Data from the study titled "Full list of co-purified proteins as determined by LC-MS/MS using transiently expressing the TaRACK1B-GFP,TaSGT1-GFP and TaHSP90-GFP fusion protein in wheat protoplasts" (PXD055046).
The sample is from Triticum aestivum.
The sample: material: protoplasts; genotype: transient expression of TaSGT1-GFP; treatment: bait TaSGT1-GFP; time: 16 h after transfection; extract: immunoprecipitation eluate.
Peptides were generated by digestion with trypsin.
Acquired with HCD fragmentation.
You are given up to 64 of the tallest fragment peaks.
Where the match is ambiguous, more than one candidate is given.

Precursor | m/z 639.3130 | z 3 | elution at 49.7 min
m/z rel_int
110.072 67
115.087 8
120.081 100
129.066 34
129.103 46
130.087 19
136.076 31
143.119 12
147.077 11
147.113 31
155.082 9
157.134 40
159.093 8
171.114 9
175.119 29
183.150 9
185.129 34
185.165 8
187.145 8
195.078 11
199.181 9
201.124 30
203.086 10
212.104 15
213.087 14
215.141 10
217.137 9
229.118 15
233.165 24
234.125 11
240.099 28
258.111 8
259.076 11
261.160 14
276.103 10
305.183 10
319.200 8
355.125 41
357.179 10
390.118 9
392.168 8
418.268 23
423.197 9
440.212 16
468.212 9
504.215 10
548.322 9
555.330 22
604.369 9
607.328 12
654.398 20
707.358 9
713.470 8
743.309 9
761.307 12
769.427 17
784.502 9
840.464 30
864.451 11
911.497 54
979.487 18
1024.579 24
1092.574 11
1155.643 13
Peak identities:
  110.072 H immonium
  129.103 y(1)-H2O
  130.087 y(1)-NH3
  147.113 y(1)
  201.124 y(4)-NH3^2+
  240.099 b(2)-H2O
  258.111 b(2)
  305.183 y(3)
  355.125 b(3)-H2O
  357.179 QDI internal
  392.168 M[Oxidation]ML internal
  418.268 y(4)
  468.212 b(4)-H2O
  504.215 DIQM[Oxidation] internal
  555.330 y(5)
  654.398 y(6)
  707.358 y(13)-NH3^2+
  743.309 b(6)-H2O
  761.307 b(6)
  769.427 y(7)
  840.464 y(8)
  911.497 y(9)
  1024.579 y(10)
Possible peptides: {"EQDIQM[Oxidation]MLAADVHLGTK": "95%"}
Formula: C80H134N22O28S2 | Theoretical neutral mass: 1914.9179 Da | Cleavages seen: 11 of 16 | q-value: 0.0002 | Observed mass: 1914.917 Da | Order not fixed by the main ion series: E1-Q2, D3-M6, G15-T16
Likely interfering peptide: ALLDEMSVVATK/2 at m/z 638.84, with b(2) 185.129, y(3) 319.200, y(6) 604.369, y(8) 864.451, y(9) 979.487